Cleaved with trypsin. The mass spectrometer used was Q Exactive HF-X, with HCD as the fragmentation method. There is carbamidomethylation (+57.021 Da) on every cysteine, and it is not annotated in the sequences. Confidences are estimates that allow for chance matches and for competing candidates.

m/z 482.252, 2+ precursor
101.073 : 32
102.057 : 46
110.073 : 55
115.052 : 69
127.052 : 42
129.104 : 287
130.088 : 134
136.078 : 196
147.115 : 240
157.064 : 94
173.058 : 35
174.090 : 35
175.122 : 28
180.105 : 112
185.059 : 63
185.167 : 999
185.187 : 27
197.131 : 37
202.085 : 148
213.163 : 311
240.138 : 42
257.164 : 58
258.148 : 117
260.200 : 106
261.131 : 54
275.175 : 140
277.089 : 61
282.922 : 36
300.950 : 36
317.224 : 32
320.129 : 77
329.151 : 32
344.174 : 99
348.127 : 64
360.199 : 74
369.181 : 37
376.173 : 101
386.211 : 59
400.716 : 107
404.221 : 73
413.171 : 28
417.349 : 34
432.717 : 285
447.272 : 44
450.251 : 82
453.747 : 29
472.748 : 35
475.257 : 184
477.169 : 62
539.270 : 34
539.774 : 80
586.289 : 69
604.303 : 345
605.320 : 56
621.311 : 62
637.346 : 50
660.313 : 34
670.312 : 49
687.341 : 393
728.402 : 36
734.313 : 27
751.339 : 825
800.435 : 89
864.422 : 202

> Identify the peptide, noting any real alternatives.
1) VLM(+15.99)EAEQK | 0.99

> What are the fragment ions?
147.115 y1
275.175 y2
404.221 y3
475.257 y4
604.303 y5
751.339 y6
376.173 y6++
864.422 y7
432.717 y7++
213.163 b2
360.199 b3
129.104 y1-H2O
130.088 y1-NH3
257.164 y2-H2O
258.148 y2-NH3
386.211 y3-H2O
586.289 y5-H2O
687.341 y6-CH4SO
734.313 y6-NH3
344.174 y6-CH4SO++
400.716 y7-CH4SO++
185.167 a2
450.251 precursor-CH4SO++
261.131 internal LM(+15.99)
277.089 internal M(+15.99)E
329.151 internal AEQ
348.127 internal M(+15.99)EA
477.169 internal M(+15.99)EAE
101.073 immonium Q
102.057 immonium E

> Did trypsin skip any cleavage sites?
None present.

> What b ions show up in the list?
b2 and b3.

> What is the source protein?
UPF0342 protein RAK27_15575 (RAK27_15575, A0AAW9JTA1, Carnobacterium maltaromaticum), residues 85 to 92.

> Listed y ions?
y1, y2, y3, y4, y5, y6 and y7.